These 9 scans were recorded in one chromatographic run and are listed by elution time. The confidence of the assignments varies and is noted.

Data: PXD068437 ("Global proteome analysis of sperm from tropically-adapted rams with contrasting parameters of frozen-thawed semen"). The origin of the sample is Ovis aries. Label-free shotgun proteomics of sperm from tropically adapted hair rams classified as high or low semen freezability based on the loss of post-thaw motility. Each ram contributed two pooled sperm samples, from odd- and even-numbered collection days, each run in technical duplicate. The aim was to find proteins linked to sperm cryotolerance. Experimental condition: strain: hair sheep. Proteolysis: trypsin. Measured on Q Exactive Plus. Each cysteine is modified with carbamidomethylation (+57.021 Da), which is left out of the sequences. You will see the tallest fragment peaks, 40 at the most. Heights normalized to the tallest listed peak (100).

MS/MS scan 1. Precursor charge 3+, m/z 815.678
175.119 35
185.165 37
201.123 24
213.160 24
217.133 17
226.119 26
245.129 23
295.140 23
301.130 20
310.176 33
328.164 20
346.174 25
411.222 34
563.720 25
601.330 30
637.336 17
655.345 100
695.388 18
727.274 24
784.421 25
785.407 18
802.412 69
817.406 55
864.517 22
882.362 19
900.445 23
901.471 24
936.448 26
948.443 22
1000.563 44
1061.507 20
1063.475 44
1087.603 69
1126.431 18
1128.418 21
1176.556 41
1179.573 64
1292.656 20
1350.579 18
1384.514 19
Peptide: D[-18.0106]KSSEESHEDEECVFPFTYK (outside chance, 35%); else another sequence or form (favoured, 65%)
Matched peaks: {"b2": 226.119, "b3-H2O": 295.140, "y2": 310.176, "internal PFT-H2O": 328.164, "internal PFT": 346.174, "y3": 411.222, "b10²⁺": 563.720, "y5-H2O": 637.336, "y5": 655.345, "y6": 802.412, "b8": 882.362, "y7": 901.471, "y8": 1061.507, "b10": 1126.431, "b12": 1384.514}

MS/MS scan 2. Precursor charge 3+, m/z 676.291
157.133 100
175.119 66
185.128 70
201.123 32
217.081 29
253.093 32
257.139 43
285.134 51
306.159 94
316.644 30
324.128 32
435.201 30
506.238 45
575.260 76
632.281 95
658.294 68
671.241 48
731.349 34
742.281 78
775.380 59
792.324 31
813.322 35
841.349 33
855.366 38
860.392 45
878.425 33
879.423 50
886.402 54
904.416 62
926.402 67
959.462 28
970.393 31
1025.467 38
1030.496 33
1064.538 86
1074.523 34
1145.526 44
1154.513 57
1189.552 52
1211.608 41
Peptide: IASEMAHDAVEVTS[+79.9663]AEMR (probable, 95%); else IASEMAHDAVEVT[+79.9663]SAEMR (outside chance, 5%)
PTMs: phosphorylation on S14
Monoisotopic mass: 2025.8537 Da
Protein match: Uncharacterized protein (JEQ12_019975, A0A6P3TAY9)
Matched peaks under the best match: {"a2": 157.133, "y1": 175.119, "b2": 185.128, "internal VT": 201.123, "internal SE": 217.081, "internal HD": 253.093, "y2": 306.159, "internal AHD": 324.128, "y3": 435.201, "y4": 506.238, "y5-H3PO4": 575.260, "y7-H3PO4": 775.380, "b8": 855.366, "y8-H3PO4": 904.416, "b9": 926.402, "b10": 1025.467, "y10-H3PO4": 1074.523, "b11": 1154.513, "y11-H3PO4": 1189.552}

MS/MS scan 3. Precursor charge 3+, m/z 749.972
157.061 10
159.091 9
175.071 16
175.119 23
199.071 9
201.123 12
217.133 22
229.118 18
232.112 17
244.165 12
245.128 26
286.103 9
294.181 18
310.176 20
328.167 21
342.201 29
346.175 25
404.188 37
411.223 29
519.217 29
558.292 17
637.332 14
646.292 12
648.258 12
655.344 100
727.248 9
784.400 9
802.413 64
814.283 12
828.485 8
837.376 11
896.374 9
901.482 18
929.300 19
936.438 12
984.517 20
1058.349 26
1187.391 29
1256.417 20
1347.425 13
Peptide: SSEES[+27.9949]HEDEECVFPFTYK (probable, 85%); else another sequence or form (outside chance, 15%)
PTMs: formylation on S5
Monoisotopic mass: 2246.8950 Da
Protein match: Binder of sperm 1 (rsvp14, B7VBV2)
Matched peaks: {"b2-H2O": 157.061, "b2": 175.071, "internal FP-CO": 217.133, "internal FP": 245.128, "b3-H2O": 286.103, "y2": 310.176, "internal PFT-H2O": 328.167, "internal PFT": 346.175, "y3": 411.223, "y4": 558.292, "y5-H2O": 637.332, "y5": 655.344, "y6-H2O": 784.400, "y6": 802.413, "b7": 814.283, "y7": 901.482, "b9": 1058.349, "b10": 1187.391, "b11": 1347.425}

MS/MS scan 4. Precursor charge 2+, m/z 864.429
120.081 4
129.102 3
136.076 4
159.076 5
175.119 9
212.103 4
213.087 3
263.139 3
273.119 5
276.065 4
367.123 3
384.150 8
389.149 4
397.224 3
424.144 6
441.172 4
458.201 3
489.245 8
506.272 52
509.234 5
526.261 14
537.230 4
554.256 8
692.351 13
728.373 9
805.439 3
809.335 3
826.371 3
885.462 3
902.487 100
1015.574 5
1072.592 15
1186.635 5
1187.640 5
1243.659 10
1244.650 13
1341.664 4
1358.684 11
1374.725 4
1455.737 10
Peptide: TGNPN[+0.9840]GNGLPLWPAYR (favoured, 65%); else TGNPNGN[+0.9840]GLPLWPAYR (outside chance, 30%)
Matched peaks under the best match: {"imm Y": 136.076, "b2": 159.076, "y1": 175.119, "internal NP": 212.103, "internal PN[+0.9840]": 213.087, "b3": 273.119, "internal GNPN[+0.9840]": 384.150, "internal PLW": 397.224, "internal PN[+0.9840]GNG": 441.172, "y4-NH3": 489.245, "y4": 506.272, "internal PN[+0.9840]GNGL": 554.256, "y5": 692.351, "y13²⁺": 728.373, "y6": 805.439, "b9-NH3": 809.335, "b9": 826.371, "y7-NH3": 885.462, "y7": 902.487, "y8": 1015.574, "y9": 1072.592, "y10": 1186.635, "y10+i": 1187.640, "y11": 1243.659, "y12-NH3": 1341.664, "y12": 1358.684, "y13": 1455.737}

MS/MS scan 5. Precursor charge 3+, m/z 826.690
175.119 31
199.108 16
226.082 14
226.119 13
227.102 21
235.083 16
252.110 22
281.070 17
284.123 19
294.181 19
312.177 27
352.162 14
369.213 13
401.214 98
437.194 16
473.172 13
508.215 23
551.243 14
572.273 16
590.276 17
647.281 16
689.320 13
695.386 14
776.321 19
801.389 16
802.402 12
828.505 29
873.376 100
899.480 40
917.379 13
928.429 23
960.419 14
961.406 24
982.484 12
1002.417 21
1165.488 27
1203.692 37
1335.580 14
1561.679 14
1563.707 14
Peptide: S[+79.9663]SSGPQPPVPEGLYEPEMDPER (outside chance, 35%); else SSS[+79.9663]GPQPPVPEGLYEPEMDPER (outside chance, 25%); else SS[+79.9663]SGPQPPVPEGLYEPEMDPER (outside chance, 25%); else another sequence or form (outside chance, 15%)
Protein match: Calcium binding tyrosine phosphorylation regulated (CABYR, A0AC11CQT3)
Matched peaks under the best match: {"y1": 175.119, "internal PE-CO": 199.108, "internal PQ": 226.119, "internal PE": 227.102, "internal PEG": 284.123, "internal PPV": 294.181, "y3": 401.214, "y7²⁺": 437.194, "internal PEMD": 473.172, "y5": 647.281, "y6": 776.321, "y7": 873.376, "b9": 917.379, "y8": 1002.417, "y9": 1165.488, "y11": 1335.580, "y13": 1561.679}

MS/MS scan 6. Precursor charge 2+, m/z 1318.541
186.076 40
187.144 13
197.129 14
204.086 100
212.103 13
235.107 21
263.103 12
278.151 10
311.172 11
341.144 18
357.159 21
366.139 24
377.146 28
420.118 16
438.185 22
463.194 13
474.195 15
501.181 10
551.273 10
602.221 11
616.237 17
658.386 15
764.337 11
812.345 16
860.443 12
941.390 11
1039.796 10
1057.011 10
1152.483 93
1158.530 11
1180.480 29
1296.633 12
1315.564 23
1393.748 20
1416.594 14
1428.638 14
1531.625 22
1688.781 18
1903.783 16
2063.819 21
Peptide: DFNPVCGSDLS[+27.9949]TYPNECTLCMK (probable, 85%); else another sequence or form (outside chance, 15%)
PTMs: formylation on S11
Monoisotopic mass: 2635.0699 Da
Matched peaks: {"internal PV": 197.129, "internal NP": 212.103, "a2": 235.107, "b2": 263.103, "y2": 278.151, "internal NPV": 311.172, "internal PNE": 341.144, "internal PVC": 357.159, "b3": 377.146, "internal CGSD": 420.118, "y3": 438.185, "b4": 474.195, "y4": 551.273, "internal PNECT": 602.221, "internal PVCGSD": 616.237, "y6": 812.345, "y7": 941.390, "y9": 1152.483, "y10": 1315.564, "y11": 1416.594, "y12": 1531.625, "y16": 1903.783, "y17": 2063.819}

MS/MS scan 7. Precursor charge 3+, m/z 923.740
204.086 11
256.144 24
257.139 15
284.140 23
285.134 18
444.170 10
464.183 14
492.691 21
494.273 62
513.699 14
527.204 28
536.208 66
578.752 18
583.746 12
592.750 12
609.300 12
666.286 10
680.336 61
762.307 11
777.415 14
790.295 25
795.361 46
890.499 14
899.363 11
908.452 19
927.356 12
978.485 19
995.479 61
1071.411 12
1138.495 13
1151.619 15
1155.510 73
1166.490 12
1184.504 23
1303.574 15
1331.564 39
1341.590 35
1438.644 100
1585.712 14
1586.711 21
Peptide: HFD[-18.0106]CTFHGSIFPWCSLDADYVGR (favoured, 75%); else HFDCT[-18.0106]FHGSIFPWCSLDADYVGR (outside chance, 10%); else another sequence or form (outside chance, 15%)
Matched peaks under the best match: {"internal PW-CO": 256.144, "a2": 257.139, "internal PW": 284.140, "b2": 285.134, "internal PWC": 444.170, "b7²⁺": 464.183, "b8²⁺": 492.691, "y4": 494.273, "b9-H2O²⁺": 527.204, "b9²⁺": 536.208, "b10-H2O²⁺": 583.746, "b10²⁺": 592.750, "y5": 609.300, "b11²⁺": 666.286, "y6": 680.336, "a6": 762.307, "b6": 790.295, "y7": 795.361, "a7": 899.363, "y8": 908.452, "b7": 927.356, "y9": 995.479, "b9": 1071.411, "y10-NH3": 1138.495, "y10": 1155.510, "b10-H2O": 1166.490, "b10": 1184.504, "a11": 1303.574, "b11": 1331.564, "y11": 1341.590, "y12": 1438.644, "y13": 1585.712, "y13+i": 1586.711}

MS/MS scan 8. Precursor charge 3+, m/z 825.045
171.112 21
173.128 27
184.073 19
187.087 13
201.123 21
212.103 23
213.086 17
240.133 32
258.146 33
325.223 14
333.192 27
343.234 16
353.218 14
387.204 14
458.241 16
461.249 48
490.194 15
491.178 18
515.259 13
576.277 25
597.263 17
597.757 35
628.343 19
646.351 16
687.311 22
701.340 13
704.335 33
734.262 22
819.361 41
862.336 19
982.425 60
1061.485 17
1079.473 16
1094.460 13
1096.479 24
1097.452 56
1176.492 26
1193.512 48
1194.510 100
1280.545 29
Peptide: IGSIFGAWCSLSPNYDQDGAWK picked at isotope +1 (uncertain, 50%); else IGSIFGAWCSLSPN[+0.9840]YDQDGAWK (outside chance, 35%); else another sequence or form (outside chance, 15%)
Matched peaks under the best match: {"b2": 171.112, "internal SI-CO": 173.128, "internal SI": 201.123, "internal PN": 212.103, "b3-H2O": 240.133, "b3": 258.146, "y2": 333.192, "b4-H2O": 353.218, "y3-NH3": 387.204, "y4": 461.249, "internal PNYD": 490.194, "y5": 576.277, "y10²⁺": 597.263, "b7-H2O": 628.343, "b7": 646.351, "y6-NH3": 687.311, "y6": 704.335, "y7": 819.361, "y8": 982.425, "b10-H2O": 1061.485, "y10-NH3": 1176.492, "y10": 1193.512, "y10+i": 1194.510, "y11": 1280.545}

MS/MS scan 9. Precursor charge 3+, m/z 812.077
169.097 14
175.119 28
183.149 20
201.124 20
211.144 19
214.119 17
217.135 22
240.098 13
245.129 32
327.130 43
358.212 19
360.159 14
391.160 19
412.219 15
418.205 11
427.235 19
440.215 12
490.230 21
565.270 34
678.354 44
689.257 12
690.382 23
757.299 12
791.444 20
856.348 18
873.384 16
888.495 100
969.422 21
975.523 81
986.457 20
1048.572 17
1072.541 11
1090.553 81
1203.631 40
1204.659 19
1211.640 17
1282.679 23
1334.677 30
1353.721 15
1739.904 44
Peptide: VNMDNDIALLMLDSPIIFNER picked at isotope +1 (secure, 99%)
PTMs: none
Monoisotopic mass: 2432.2080 Da
Protein match: Serine protease 55 (PRSS55, A0AC11B4T2)
Matched peaks: {"y1": 175.119, "internal PI-CO": 183.149, "internal PI": 211.144, "b2": 214.119, "internal LM-CO": 217.135, "internal LM": 245.129, "internal MLD": 360.159, "internal FNE": 391.160, "y3": 418.205, "y4": 565.270, "y5": 678.354, "b6": 689.257, "y6": 791.444, "b8-NH3": 856.348, "b8": 873.384, "y7": 888.495, "b9-NH3": 969.422, "y8": 975.523, "b9": 986.457, "y9-H2O": 1072.541, "y9": 1090.553, "y10": 1203.631, "y11": 1334.677}